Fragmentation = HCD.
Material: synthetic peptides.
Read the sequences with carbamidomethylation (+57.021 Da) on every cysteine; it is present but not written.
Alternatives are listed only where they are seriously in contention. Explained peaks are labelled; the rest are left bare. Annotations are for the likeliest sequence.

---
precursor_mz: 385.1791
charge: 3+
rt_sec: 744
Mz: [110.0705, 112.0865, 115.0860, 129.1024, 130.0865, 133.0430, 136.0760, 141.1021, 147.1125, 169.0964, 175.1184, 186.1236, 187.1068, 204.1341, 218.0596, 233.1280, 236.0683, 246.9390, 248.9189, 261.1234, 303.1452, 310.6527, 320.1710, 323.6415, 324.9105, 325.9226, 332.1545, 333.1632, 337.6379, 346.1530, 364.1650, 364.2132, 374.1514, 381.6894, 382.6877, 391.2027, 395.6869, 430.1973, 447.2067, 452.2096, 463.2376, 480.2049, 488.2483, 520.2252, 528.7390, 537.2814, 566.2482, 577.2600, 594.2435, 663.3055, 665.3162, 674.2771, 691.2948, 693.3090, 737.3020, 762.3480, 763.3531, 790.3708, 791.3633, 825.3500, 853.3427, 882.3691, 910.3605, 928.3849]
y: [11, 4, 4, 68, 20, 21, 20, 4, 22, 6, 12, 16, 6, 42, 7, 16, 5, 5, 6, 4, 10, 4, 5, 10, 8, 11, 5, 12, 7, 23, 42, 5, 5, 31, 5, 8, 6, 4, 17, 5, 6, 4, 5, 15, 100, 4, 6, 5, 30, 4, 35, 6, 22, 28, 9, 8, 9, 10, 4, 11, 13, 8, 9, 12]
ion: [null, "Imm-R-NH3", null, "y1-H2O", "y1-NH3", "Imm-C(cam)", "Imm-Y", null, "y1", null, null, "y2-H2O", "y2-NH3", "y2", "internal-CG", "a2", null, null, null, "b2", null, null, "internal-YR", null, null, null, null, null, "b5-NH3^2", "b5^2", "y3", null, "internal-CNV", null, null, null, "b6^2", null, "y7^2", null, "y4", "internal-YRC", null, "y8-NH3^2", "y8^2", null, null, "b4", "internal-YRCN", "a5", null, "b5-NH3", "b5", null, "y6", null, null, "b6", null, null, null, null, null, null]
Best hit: PYRCNVCGK [very high]
Modifications: only the fixed ones
Mass error: -1.2 ppm
Intensity explained: 64%
Bonds covered: 8 of 8
Precursor neutral mass: 1152.515 Da